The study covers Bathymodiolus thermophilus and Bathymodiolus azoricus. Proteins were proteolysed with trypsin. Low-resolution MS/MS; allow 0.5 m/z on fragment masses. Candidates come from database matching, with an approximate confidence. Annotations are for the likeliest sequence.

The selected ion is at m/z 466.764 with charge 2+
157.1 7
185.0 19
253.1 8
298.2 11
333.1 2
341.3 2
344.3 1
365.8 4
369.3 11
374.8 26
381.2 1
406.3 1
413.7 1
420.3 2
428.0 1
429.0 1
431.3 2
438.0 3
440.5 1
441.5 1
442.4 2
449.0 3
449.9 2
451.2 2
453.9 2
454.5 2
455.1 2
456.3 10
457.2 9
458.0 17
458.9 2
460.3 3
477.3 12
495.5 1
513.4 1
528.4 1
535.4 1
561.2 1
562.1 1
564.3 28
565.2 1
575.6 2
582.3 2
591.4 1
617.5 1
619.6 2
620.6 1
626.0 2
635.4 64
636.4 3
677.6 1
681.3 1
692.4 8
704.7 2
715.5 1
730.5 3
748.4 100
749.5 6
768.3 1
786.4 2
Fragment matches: y4 at 477.3; y5 at 564.3; y6 at 635.4; y7 at 748.4; y7²⁺ at 374.8; b2 at 185.0; b3 at 298.2; b4 at 369.3; b5 at 456.3; y4-NH3 at 460.3; y7-H2O at 730.5; y7-H2O²⁺ at 365.8; a2 at 157.1; a4 at 341.3; precursor-H2O²⁺ at 458.0; y5 13C at 565.2; y6 13C at 636.4; y7 13C at 749.5
Hits: {"ALIASGSWK": "99%"}
PTMs: none
Formula: C43H69N11O12
Bonds covered: 4 of 8
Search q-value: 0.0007
Precursor neutral mass: 931.513 Da
Stretches of unproven order: A1-L2, G6-K9